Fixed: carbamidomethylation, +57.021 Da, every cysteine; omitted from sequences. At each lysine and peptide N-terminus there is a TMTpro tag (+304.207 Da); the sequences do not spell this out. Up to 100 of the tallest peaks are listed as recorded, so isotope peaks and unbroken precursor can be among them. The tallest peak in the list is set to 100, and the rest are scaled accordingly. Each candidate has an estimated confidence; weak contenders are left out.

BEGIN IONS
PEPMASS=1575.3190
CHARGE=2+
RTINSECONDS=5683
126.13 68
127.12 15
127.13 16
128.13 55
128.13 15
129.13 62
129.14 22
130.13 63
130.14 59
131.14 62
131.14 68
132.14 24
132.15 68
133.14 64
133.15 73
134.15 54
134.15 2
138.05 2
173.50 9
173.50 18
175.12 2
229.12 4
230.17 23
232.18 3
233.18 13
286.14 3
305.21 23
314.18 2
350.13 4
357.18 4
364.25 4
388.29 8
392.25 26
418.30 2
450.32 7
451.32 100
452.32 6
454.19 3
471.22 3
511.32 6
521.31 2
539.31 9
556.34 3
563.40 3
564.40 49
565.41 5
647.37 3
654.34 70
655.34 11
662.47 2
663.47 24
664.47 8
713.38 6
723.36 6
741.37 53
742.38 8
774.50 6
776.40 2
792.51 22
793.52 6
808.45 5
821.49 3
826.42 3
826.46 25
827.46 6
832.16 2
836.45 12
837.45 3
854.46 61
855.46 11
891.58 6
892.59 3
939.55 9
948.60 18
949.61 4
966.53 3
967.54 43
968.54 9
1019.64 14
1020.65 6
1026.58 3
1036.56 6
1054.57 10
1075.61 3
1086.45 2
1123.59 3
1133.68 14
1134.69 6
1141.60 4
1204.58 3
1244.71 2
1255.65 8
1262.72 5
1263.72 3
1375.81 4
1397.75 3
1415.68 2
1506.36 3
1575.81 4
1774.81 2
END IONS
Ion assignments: 451.32 y_1, 564.40 y_2, 663.47 y_3, 792.51 y_4, 891.58 y_5, 948.60 y_6, 1019.64 y_7, 1133.68 y_8, 1262.72 y_9, 1375.81 y_10, 392.25 b_1, 539.31 b_2, 654.34 b_3, 741.37 b_4, 854.46 b_5, 967.54 b_6, 1054.57 b_7, 1141.60 b_8, 1255.65 b_9, 1415.68 b_10, 1774.81 b_13, 774.50 y_4-H2O, 1244.71 y_9-H2O, 808.45 y_12-H2O(2+), 521.31 b_2-H2O, 723.36 b_4-H2O, 836.45 b_5-H2O, 1036.56 b_7-H2O, 1123.59 b_8-H2O, 364.25 a_1, 511.32 a_2, 713.38 a_4, 826.46 a_5, 939.55 a_6, 1026.58 a_7, 229.12 int VE, 286.14 int GVE, 350.13 int FDS, 357.18 int LEN, 305.21 intact tag, 126.13 reporter ion, 127.12 reporter ion, 127.13 reporter ion, 128.13 reporter ion, 128.13 reporter ion, 129.13 reporter ion, 129.14 reporter ion, 130.13 reporter ion, 130.14 reporter ion, 131.14 reporter ion, 131.14 reporter ion, 132.14 reporter ion, 132.15 reporter ion, 133.14 reporter ion, 133.15 reporter ion, 134.15 reporter ion, 134.15 reporter ion, 452.32 y_1 isotope, 565.41 y_2 isotope, 655.34 b_3 isotope, 664.47 y_3 isotope, 742.38 b_4 isotope, 793.52 y_4 isotope, 827.46 a_5 isotope, 837.45 b_5-H2O isotope, 855.46 b_5 isotope, 892.59 y_5 isotope, 949.61 y_6 isotope, 968.54 b_6 isotope, 1020.65 y_7 isotope, 1134.69 y_8 isotope, 1263.72 y_9 isotope
Leading candidate: SFDSLISSNCTEELENAGVEVLK (prob. 90%)
Mods: only the fixed ones
Monoisotopic mass: 3148.6095 Da
Intensity explained: 92%
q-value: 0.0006
Species: Rattus norvegicus
Observed mass: 3148.623 Da
Residues the ladder does not order: T11-E13

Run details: organism=Rattus norvegicus. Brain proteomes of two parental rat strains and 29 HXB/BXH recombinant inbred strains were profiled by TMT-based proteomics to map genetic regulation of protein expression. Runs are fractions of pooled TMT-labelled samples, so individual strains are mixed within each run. Experimental condition: material: whole brain. enzyme=trypsin. Recorded with HCD fragmentation (instrument: Orbitrap Fusion).